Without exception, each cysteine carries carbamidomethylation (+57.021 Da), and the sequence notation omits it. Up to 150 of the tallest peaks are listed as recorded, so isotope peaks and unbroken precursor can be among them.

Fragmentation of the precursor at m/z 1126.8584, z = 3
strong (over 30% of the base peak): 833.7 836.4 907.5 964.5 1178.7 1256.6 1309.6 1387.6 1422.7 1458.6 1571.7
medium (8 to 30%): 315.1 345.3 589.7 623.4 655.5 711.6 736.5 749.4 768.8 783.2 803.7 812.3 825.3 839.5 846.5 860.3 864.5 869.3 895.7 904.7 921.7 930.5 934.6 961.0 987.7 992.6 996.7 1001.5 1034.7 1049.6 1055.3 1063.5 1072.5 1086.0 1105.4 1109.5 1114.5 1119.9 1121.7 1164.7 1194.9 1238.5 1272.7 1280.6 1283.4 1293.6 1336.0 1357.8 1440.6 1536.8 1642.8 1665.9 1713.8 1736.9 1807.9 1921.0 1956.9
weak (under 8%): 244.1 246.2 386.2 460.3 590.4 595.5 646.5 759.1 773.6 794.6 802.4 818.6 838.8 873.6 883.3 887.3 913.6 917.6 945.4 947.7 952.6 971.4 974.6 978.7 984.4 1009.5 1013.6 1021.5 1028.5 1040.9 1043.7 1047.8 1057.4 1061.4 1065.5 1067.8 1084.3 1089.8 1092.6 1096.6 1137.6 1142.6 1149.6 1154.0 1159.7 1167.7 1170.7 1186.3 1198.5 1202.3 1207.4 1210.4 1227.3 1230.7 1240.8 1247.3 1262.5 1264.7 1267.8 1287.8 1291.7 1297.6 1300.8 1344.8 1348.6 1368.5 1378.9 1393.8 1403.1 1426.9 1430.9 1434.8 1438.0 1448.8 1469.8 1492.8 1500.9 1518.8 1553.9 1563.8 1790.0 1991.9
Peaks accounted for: 246.2 y_2+; 345.3 y_3+; 460.3 y_4+; 749.4 y_6+; 836.4 y_7+; 907.5 y_8+; 964.5 y_9+; 1256.6 y_11+; 1387.6 y_12+; 1458.6 y_13+; 1571.7 y_14+; 1642.8 y_15+; 1713.8 y_16+; 1956.9 y_18+; 1293.6 y_25++; 1378.9 y_27++; 623.4 b_6+; 736.5 b_7+; 864.5 b_9+; 992.6 b_11+; 1049.6 b_12+; 1178.7 b_13+; 1309.6 b_14+; 655.5 b_14++; 1422.7 b_15+; 1536.8 b_16+; 768.8 b_16++; 1665.9 b_17+; 833.7 b_17++; 1736.9 b_18+; 869.3 b_18++; 1807.9 b_19+; 904.7 b_19++; 1921.0 b_20+; 961.0 b_20++; 996.7 b_21++; 1109.5 y_10-H2O+; 1238.5 y_11-H2O+; 1440.6 y_13-H2O+; 846.5 b_9-H2O+; 974.6 b_11-H2O+; 1291.7 b_14-H2O+; 1518.8 b_16-H2O+; 895.7 b_19-H2O++; 987.7 b_21-H2O++
Call: MLGAHILGAGAGEMINEAALAMEYGASCEDVAR
Posterior probability: 99%
Other candidates: none close
Modifications: only the fixed ones
Formula: C141H228N40O48S4
Mass error: +0.6 ppm
Matched intensity: 58%
Backbone bonds with an ion: 23 of 32
Precursor neutral mass: 3377.553 Da

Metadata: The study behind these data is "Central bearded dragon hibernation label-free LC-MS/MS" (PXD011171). Organism of origin: Pogona vitticeps. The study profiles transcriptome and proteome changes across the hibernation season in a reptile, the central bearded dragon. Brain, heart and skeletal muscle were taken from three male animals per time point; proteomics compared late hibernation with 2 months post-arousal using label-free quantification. Cleaved with trypsin. Recorded on Orbitrap Fusion Lumos. Low-resolution MS/MS; allow 0.5 m/z on fragment masses.